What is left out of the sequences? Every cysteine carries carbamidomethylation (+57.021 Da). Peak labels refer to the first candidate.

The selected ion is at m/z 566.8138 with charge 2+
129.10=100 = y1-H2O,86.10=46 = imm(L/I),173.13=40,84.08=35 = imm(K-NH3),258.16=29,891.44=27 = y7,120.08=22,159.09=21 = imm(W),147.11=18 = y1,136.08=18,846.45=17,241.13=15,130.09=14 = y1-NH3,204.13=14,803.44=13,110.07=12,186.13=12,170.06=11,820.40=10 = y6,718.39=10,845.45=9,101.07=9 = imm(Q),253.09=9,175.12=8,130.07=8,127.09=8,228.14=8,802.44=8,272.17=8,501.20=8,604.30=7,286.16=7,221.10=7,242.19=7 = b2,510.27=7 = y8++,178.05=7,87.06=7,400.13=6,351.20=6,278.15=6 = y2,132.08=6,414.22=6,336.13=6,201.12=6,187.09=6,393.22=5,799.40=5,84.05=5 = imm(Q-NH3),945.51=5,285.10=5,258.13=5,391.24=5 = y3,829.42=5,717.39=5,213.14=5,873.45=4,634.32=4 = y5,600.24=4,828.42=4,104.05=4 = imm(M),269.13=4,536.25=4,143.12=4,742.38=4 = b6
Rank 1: LKAWQDIMK
Certainty: 0.99
Modifications: none
Formula: C52H85N13O13S
Precursor error: +1.8 ppm
Protein match: Large ribosomal subunit protein uL4 C-terminal domain-containing protein (DPMN_106586, A0A9D4QJX5)
Protein's organism: Dreissena polymorpha
Observed mass: 1131.613 Da
Residues whose order the peaks leave open: Q5-D6

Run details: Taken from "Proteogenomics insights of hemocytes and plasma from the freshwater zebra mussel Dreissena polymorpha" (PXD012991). The sample was obtained from Dreissena polymorpha. The protease used was trypsin. Instrument | Q Exactive.